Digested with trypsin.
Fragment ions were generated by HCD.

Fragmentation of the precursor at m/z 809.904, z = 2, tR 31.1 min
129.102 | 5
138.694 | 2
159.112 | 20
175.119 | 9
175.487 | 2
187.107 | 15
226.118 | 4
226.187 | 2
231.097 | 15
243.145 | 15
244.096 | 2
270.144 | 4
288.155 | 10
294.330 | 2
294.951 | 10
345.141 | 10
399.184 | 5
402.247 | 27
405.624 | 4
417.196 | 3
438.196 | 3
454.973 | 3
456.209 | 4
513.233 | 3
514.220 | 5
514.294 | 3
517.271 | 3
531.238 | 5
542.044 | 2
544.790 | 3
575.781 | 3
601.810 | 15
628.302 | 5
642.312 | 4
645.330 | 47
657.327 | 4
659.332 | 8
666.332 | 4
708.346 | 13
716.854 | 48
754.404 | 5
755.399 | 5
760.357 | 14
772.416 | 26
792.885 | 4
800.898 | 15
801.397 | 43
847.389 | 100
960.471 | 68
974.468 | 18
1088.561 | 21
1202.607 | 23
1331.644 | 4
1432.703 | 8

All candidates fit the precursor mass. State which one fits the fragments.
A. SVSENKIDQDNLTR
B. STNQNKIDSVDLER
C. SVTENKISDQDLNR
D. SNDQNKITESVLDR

Chosen: C (SVTENKISDQDLNR). b and y ions with a match: 5 for A, 2 for B, 22 for C and 1 for D.

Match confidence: 0.99
Annotation: [(175.12, "y1"), (402.25, "y3"), (517.27, "y4"), (645.33, "y5"), (760.36, "y6"), (847.39, "y7"), (960.47, "y8"), (1088.56, "y9"), (544.79, "y9 2+"), (1202.61, "y10"), (601.81, "y10 2+"), (1331.64, "y11"), (666.33, "y11 2+"), (1432.70, "y12"), (716.85, "y12 2+"), (187.11, "b2"), (288.16, "b3"), (417.20, "b4"), (531.24, "b5"), (659.33, "b6"), (772.42, "b7"), (974.47, "b9"), (628.30, "y5-NH3"), (708.35, "y12-NH3 2+"), (270.14, "b3-H2O"), (399.18, "b4-H2O"), (513.23, "b5-H2O"), (514.22, "b5-NH3"), (642.31, "b6-NH3"), (754.40, "b7-H2O"), (755.40, "b7-NH3"), (159.11, "a2"), (800.90, "precursor-H2O 2+"), (801.40, "precursor-NH3 2+"), (231.10, "internal TE"), (243.15, "internal NK"), (345.14, "internal TEN")]